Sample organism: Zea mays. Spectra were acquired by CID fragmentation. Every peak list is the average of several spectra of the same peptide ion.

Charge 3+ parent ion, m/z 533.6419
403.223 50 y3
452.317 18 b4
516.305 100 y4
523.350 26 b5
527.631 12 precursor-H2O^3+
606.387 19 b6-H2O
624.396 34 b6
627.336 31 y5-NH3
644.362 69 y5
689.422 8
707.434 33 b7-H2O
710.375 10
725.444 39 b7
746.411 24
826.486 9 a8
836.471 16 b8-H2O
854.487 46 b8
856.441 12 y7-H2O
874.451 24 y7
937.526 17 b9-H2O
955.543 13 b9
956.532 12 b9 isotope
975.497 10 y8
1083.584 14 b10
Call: KPLIATTETQLLDR 0.99
Modifications: none
Chemical formula: C70H123N19O23
Share of listed intensity explained: 94%